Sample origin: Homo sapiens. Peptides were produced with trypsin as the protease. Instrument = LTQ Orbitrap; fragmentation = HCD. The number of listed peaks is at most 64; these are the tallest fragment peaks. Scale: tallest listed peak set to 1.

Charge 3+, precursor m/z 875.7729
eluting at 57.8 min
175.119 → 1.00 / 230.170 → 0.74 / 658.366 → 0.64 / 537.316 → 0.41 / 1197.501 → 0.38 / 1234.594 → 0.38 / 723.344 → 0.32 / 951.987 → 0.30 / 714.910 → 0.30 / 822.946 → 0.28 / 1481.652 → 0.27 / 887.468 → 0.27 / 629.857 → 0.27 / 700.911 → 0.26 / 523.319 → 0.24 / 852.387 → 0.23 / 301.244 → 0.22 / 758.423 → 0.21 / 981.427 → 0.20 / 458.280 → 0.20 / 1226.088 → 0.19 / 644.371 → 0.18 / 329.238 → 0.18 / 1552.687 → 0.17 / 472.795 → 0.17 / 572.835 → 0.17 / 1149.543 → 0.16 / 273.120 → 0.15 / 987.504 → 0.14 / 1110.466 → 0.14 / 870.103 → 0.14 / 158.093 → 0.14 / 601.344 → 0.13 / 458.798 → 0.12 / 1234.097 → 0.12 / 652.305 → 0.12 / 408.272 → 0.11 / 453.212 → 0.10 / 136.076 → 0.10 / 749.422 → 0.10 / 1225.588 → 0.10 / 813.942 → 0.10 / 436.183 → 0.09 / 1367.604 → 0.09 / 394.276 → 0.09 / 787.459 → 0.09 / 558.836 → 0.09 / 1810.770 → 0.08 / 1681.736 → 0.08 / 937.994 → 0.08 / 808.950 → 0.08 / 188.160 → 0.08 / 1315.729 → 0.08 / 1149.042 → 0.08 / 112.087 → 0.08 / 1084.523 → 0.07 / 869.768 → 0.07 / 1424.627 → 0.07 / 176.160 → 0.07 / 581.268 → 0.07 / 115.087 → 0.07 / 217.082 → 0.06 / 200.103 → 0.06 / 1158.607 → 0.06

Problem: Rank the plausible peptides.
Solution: [TMT6plex]-VEK[TMT6plex]EEAGGGISEEEAAQYDR
Chance of being right: 0.99
Other possibilities: none in contention

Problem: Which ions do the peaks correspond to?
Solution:
ion	m/z
y1	175.119
y3	453.212
y4	581.268
y5	652.305
y6	723.344
y7	852.387
y8	981.427
y9	1110.466
y10	1197.501
y12	1367.604
y13	1424.627
y14	1481.652
y15	1552.687
y16	1681.736
y17	1810.770
y18²⁺	1084.523
y19²⁺	1149.042
b1	329.238
b2	458.280
b3²⁺	408.272
b4²⁺	472.795
b5²⁺	537.316
b6²⁺	572.835
b7²⁺	601.344
b8²⁺	629.857
b9	1315.729
b9²⁺	658.366
b10²⁺	714.910
b11²⁺	758.423
b12²⁺	822.946
b13²⁺	887.468
b14²⁺	951.987
b15²⁺	987.504
y1-NH3	158.093
y2-NH3	273.120
y3-NH3	436.183
b11-H2O²⁺	749.422
b12-H2O²⁺	813.942
a1	301.244
prec-H2O³⁺	869.768
prec-NH3³⁺	870.103
int(AQ)	200.103
int(SE)	217.082
imm(R-NH3)	112.087
imm(Y)	136.076
whole tag	230.170
y19²⁺ M+1	1149.543

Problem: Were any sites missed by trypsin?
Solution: 1 (after K3).